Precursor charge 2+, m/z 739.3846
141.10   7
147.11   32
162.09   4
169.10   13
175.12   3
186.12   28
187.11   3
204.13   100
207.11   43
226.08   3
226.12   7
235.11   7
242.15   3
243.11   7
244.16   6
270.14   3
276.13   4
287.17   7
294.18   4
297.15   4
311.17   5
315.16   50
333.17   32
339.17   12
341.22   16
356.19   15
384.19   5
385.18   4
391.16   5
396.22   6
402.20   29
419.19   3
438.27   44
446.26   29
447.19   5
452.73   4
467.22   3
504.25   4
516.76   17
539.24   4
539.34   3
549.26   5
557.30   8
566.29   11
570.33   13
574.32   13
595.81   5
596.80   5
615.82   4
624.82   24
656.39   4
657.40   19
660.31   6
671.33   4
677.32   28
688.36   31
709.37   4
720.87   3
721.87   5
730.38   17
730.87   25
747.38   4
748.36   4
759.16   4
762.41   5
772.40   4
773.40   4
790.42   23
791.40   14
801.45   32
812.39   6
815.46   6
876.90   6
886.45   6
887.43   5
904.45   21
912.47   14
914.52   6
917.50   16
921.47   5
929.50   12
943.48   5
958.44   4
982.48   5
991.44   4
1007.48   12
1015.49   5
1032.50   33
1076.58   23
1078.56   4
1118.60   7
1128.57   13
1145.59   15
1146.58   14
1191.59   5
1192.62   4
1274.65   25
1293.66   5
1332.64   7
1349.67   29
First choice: KGTDFQLNQLQ(deam)GK [firm]
Modified residues: deamidation on Q11
Elemental formula: C64H104N18O22
Calculated monoisotopic mass: 1476.7573 Da
Precursor error: -1.8 ppm
Bond coverage: 12 of 12
Fragment matches:
204.13  y2+
315.16  y3-H2O+
1032.50  b9+
333.17  y3+
147.11  y1+
801.45  y7+
688.36  y6+
1349.67  y12+
402.20  b4+
446.26  y4+
186.12  b2+
677.32  b6+
730.87  parent-NH3++
1274.65  b11+
1076.58  y9+
790.42  b7+
904.45  b8+
516.76  b9++
730.38  parent-H2O++
1145.59  b10+
356.19  internal-QLN
912.47  y8-NH3+
1128.57  b10-NH3+
169.10  b2-NH3+
574.32  y5+
929.50  y8+
339.17  b6++
557.30  y5-NH3+
243.11  internal-NQ
287.17  b3+
1332.64  y12-NH3+
660.31  b6-NH3+
886.45  b8-H2O+
1015.49  b9-NH3+
384.19  b4-H2O+
762.41  a7+
549.26  b5+
391.16  internal-DFQ
1191.59  y10+
887.43  b8-NH3+
276.13  internal-FQ
671.33  y6-NH3+
772.40  b7-H2O+
452.73  b8++
385.18  b4-NH3+
270.14  b3-NH3+
242.15  internal-QL
187.11  y2-NH3+

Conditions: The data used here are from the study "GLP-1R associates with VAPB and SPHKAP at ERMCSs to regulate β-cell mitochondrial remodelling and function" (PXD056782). The sample analysed here came from Rattus norvegicus. Proteolysis was carried out with trypsin. Instrument: Q Exactive (fragmentation by HCD).